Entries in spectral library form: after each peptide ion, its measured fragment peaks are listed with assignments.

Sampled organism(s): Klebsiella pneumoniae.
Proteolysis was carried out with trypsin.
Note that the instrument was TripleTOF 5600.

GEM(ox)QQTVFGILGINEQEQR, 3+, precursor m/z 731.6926
pico m/z 84.045, int. 16 [Imm-E-H2O]
pico m/z 86.096, int. 96 [Imm-L/I]
pico m/z 101.071, int. 18 [Imm-Q]
pico m/z 102.054, int. 15 [Imm-E]
pico m/z 110.071, int. 15
pico m/z 120.080, int. 49 [Imm-F]
pico m/z 129.064, int. 13
pico m/z 136.056, int. 21
pico m/z 136.076, int. 44
pico m/z 143.117, int. 13
pico m/z 171.111, int. 23
pico m/z 175.115, int. 31
pico m/z 185.053, int. 13
pico m/z 187.069, int. 21 [b2]
pico m/z 195.073, int. 15
pico m/z 212.102, int. 26
pico m/z 222.096, int. 13
pico m/z 228.133, int. 18
pico m/z 229.121, int. 13
pico m/z 240.097, int. 31
pico m/z 241.121, int. 15
pico m/z 244.093, int. 18
pico m/z 257.122, int. 15
pico m/z 259.087, int. 21
pico m/z 269.116, int. 15
pico m/z 276.099, int. 23
pico m/z 286.147, int. 21 [y2-NH3]
pico m/z 303.175, int. 23 [y2]
pico m/z 304.184, int. 21
pico m/z 316.098, int. 22 [b3-H2O]
pico m/z 322.125, int. 13
pico m/z 323.131, int. 21
pico m/z 334.097, int. 18
pico m/z 334.123, int. 13
pico m/z 380.140, int. 14
pico m/z 382.138, int. 15
pico m/z 394.201, int. 14
pico m/z 397.157, int. 15
pico m/z 398.176, int. 21
pico m/z 404.171, int. 21
pico m/z 416.187, int. 13
pico m/z 432.228, int. 24 [y3]
pico m/z 457.211, int. 16
pico m/z 462.170, int. 21 [b4]
pico m/z 481.222, int. 19
pico m/z 501.201, int. 16
pico m/z 517.222, int. 16
pico m/z 544.235, int. 16
pico m/z 560.277, int. 53 [y4]
pico m/z 582.263, int. 15
pico m/z 689.327, int. 28 [y5]
pico m/z 691.283, int. 14 [b6]
pico m/z 768.328, int. 13
pico m/z 786.341, int. 13 [y6-NH3]
pico m/z 803.361, int. 49 [y6]
pico m/z 803.394, int. 15
pico m/z 804.344, int. 15
pico m/z 804.383, int. 31
pico m/z 916.442, int. 14 [y7]
pico m/z 973.470, int. 100 [y8]
pico m/z 974.441, int. 15
pico m/z 974.500, int. 23
pico m/z 1086.583, int. 21
pico m/z 1087.558, int. 15
Estimated confidence: very high, 99%

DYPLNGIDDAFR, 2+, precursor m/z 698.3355
pico m/z 86.092, int. 100
pico m/z 104.050, int. 24
pico m/z 110.066, int. 26
pico m/z 120.076, int. 55
pico m/z 136.056, int. 46
pico m/z 136.072, int. 57
pico m/z 158.089, int. 37 [y1-NH3]
pico m/z 170.080, int. 31
pico m/z 170.089, int. 51
pico m/z 175.114, int. 68
pico m/z 175.126, int. 28
pico m/z 183.144, int. 80
pico m/z 190.089, int. 24
pico m/z 195.073, int. 30
pico m/z 201.115, int. 24
pico m/z 206.070, int. 27
pico m/z 211.139, int. 72
pico m/z 218.088, int. 59
pico m/z 219.095, int. 31
pico m/z 225.089, int. 24
pico m/z 226.115, int. 70
pico m/z 229.114, int. 24
pico m/z 230.114, int. 34
pico m/z 240.132, int. 24
pico m/z 246.083, int. 46
pico m/z 251.096, int. 77
pico m/z 256.142, int. 26
pico m/z 272.166, int. 48
pico m/z 276.158, int. 24
pico m/z 283.132, int. 29
pico m/z 301.143, int. 33
pico m/z 305.157, int. 35 [y2-NH3]
pico m/z 359.177, int. 28
pico m/z 360.189, int. 24
pico m/z 376.149, int. 29 [b3]
pico m/z 393.220, int. 82 [y3]
pico m/z 438.174, int. 28
pico m/z 467.225, int. 24
pico m/z 468.243, int. 26
pico m/z 484.243, int. 26
pico m/z 485.266, int. 30
pico m/z 501.282, int. 59
pico m/z 502.294, int. 63
pico m/z 508.251, int. 83 [y4]
pico m/z 526.221, int. 26
pico m/z 623.280, int. 33 [y5]
pico m/z 633.309, int. 26
pico m/z 729.368, int. 37
pico m/z 729.398, int. 43
pico m/z 786.377, int. 35
pico m/z 786.403, int. 33
pico m/z 788.423, int. 28
pico m/z 793.390, int. 46 [y7]
pico m/z 868.404, int. 26
pico m/z 868.436, int. 26
pico m/z 890.392, int. 32 [y8-NH3]
pico m/z 890.414, int. 30
pico m/z 907.393, int. 25
pico m/z 907.425, int. 64 [y8]
pico m/z 907.446, int. 75
pico m/z 981.455, int. 26
pico m/z 982.525, int. 24
pico m/z 1003.497, int. 35 [y9-NH3]
pico m/z 1020.543, int. 37
Estimated confidence: very high, 99%